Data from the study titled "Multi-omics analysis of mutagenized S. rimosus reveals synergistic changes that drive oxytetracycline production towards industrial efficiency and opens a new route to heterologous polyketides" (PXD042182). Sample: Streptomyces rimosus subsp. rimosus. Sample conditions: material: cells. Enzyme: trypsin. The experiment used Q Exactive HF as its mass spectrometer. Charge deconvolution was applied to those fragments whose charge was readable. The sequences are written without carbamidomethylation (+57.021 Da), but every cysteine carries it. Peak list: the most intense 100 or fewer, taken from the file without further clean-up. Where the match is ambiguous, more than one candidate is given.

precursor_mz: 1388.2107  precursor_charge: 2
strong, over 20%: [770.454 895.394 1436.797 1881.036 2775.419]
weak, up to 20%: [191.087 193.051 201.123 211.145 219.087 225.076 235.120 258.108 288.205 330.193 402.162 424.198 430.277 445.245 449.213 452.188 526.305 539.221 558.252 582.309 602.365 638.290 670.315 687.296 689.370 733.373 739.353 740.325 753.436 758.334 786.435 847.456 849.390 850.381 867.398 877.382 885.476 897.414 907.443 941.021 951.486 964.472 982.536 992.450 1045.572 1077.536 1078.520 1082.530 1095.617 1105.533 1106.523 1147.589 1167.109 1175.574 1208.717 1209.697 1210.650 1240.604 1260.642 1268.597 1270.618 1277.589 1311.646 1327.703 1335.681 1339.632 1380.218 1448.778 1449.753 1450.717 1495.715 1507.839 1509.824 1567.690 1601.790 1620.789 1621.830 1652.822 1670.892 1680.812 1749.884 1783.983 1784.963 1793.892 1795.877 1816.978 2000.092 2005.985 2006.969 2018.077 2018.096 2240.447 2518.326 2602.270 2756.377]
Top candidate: AADVSGGEAHPIYAPMLLPDPATAAALR
Confidence: strong, 90%
Close rivals: none
PTMs: none
Elemental formula: C123H195N33O38S
Theoretical neutral mass: 2774.4061 Da
Precursor error: +0.3 ppm
Intensity explained: 86%
Cleavages seen: 16 of 27
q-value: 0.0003
Protein: Deoxyribonucleoside regulator (deoR, A0ABY3ZAF0)
Precursor neutral mass: 2774.407 Da
Peaks accounted for:
211.15: int(PI)
235.12: int(HP)
258.11: b(3)
288.21: y(2)
430.28: y(4)
445.25: int(PIYA)
558.25: b(7)
602.37: y(6)
670.32: b(14)(2+)
687.30: b(8)
740.33: b(9)-H2O
758.33: b(9)
770.45: y(8)
867.40: a(10)
877.38: b(10)-H2O
885.48: y(9)
895.39: b(10)
941.02: y(18)(2+)
982.54: y(10)
992.45: b(11)
1077.54: a(12)
1095.62: y(11)
1105.53: b(12)
1240.60: a(13)
1268.60: b(13)
1311.65: a(14)
1339.63: b(14)
1436.80: y(14)
1507.84: y(15)
1652.82: a(17)
1670.89: y(16)
1680.81: b(17)
1783.98: y(17)
1793.89: b(18)
1881.04: y(18)
2000.09: y(19)-H2O
2005.99: b(20)
2018.10: y(19)
2518.33: y(25)
2775.42: precursor